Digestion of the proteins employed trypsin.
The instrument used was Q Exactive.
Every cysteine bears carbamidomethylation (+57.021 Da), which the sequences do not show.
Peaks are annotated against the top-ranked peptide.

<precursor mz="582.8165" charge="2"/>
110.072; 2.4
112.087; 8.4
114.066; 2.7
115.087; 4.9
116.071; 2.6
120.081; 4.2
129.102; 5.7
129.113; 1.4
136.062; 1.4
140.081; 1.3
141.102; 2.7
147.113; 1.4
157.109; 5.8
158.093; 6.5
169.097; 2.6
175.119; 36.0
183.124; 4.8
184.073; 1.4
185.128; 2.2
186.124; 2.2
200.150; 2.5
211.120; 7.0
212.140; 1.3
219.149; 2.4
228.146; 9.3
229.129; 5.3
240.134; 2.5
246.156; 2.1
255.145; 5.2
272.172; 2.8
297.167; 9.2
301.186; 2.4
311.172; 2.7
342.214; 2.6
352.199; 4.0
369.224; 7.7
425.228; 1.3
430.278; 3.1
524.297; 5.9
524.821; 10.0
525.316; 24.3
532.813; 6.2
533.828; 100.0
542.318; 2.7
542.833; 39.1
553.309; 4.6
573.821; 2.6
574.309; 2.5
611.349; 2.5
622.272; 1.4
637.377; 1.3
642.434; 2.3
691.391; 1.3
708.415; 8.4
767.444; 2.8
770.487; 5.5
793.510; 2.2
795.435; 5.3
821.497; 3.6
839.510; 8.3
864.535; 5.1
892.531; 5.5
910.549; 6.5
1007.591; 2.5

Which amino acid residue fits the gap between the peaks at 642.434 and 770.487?
The gap is 128.053, which matches glutamine (Q), residue mass 128.059.

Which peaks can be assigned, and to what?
[(175.12, "y1"), (246.16, "y2"), (430.28, "y4"), (642.43, "y6"), (770.49, "y7"), (228.15, "b2"), (622.27, "b5"), (157.11, "y1-H2O"), (158.09, "y1-NH3"), (229.13, "y2-NH3"), (342.21, "y3-NH3"), (839.51, "y8-H3PO4"), (910.55, "y9-H3PO4"), (211.12, "b2-NH3"), (297.17, "b3-H3PO4"), (425.23, "b4-H3PO4"), (524.30, "b5-H3PO4"), (637.38, "b6-H3PO4"), (708.42, "b7-H3PO4"), (821.50, "b8-H3PO4"), (892.53, "b9-H3PO4"), (129.11, "a1"), (200.15, "a2"), (533.83, "prec-H3PO4++"), (574.31, "prec-NH3++"), (185.13, "LA internal"), (112.09, "imm(R-NH3)")]

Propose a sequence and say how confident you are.
RAS[+79.9663]QVLALAR [0.99]

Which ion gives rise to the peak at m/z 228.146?
The peak at m/z 228.146 is the ion b2, which here means the first 2 residues (RA), charge 1+.

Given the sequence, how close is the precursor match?
Against the calculated m/z of 582.8161, the error is +0.7 ppm.

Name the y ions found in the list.
y1, y2, y4, y6 and y7.